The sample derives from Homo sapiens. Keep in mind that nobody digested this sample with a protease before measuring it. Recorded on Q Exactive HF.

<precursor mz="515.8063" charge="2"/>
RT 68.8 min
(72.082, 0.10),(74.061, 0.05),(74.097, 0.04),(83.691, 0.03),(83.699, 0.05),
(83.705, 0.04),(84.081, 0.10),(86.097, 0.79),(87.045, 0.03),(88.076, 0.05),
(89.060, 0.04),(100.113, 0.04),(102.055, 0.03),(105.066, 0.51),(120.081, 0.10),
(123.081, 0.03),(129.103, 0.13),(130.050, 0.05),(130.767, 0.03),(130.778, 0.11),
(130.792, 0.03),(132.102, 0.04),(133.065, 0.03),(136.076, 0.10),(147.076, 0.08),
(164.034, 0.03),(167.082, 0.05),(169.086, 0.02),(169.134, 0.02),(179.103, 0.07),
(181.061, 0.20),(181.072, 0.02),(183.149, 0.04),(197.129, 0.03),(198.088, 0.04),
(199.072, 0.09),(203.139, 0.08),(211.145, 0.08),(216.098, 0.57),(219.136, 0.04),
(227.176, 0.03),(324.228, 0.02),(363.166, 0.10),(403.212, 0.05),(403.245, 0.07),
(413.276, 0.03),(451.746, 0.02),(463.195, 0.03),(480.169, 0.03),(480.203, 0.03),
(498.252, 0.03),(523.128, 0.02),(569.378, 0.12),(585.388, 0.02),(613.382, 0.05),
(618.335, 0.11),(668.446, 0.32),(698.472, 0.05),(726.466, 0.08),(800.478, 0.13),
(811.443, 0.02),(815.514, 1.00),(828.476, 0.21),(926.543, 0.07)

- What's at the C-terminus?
  Alanine (A).

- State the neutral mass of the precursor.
  1029.598 Da, calculated as (m/z − 1.00728) × 2.

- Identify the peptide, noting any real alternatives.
  SQFVRPLIA (99%)

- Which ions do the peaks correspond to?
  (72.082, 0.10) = immonium V,(74.061, 0.05) = ?,(74.097, 0.04) = ?,(83.691, 0.03) = ?,(83.699, 0.05) = ?,
(83.705, 0.04) = ?,(84.081, 0.10) = ?,(86.097, 0.79) = immonium L/I,(87.045, 0.03) = ?,(88.076, 0.05) = ?,
(89.060, 0.04) = ?,(100.113, 0.04) = ?,(102.055, 0.03) = ?,(105.066, 0.51) = ?,(120.081, 0.10) = immonium F,
(123.081, 0.03) = ?,(129.103, 0.13) = ?,(130.050, 0.05) = ?,(130.767, 0.03) = ?,(130.778, 0.11) = ?,
(130.792, 0.03) = ?,(132.102, 0.04) = ?,(133.065, 0.03) = ?,(136.076, 0.10) = ?,(147.076, 0.08) = ?,
(164.034, 0.03) = ?,(167.082, 0.05) = ?,(169.086, 0.02) = ?,(169.134, 0.02) = ?,(179.103, 0.07) = ?,
(181.061, 0.20) = ?,(181.072, 0.02) = ?,(183.149, 0.04) = int(PL-28),(197.129, 0.03) = ?,(198.088, 0.04) = b2-18,
(199.072, 0.09) = b2-17,(203.139, 0.08) = y2,(211.145, 0.08) = int(PL),(216.098, 0.57) = b2,(219.136, 0.04) = ?,
(227.176, 0.03) = int(LI),(324.228, 0.02) = int(PLI),(363.166, 0.10) = b3,(403.212, 0.05) = ?,(403.245, 0.07) = int(FVR),
(413.276, 0.03) = y4,(451.746, 0.02) = ?,(463.195, 0.03) = ?,(480.169, 0.03) = ?,(480.203, 0.03) = ?,
(498.252, 0.03) = ?,(523.128, 0.02) = ?,(569.378, 0.12) = y5,(585.388, 0.02) = ?,(613.382, 0.05) = ?,
(618.335, 0.11) = b5,(668.446, 0.32) = y6,(698.472, 0.05) = ?,(726.466, 0.08) = ?,(800.478, 0.13) = a7,
(811.443, 0.02) = b7-17,(815.514, 1.00) = y7,(828.476, 0.21) = b7,(926.543, 0.07) = y8-17

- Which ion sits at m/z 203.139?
  m/z: 203.139 | Ion: y2 | Description: the last 2 residues (IA), charge 1+

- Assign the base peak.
  m/z 815.514 is y7: the last 7 residues (FVRPLIA), charge 1+.

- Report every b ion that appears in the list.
  b2, b3, b5 and b7.

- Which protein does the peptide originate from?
  Chromodomain-helicase-DNA-binding protein 4 (CHD4, Q14839), residues 182 to 190.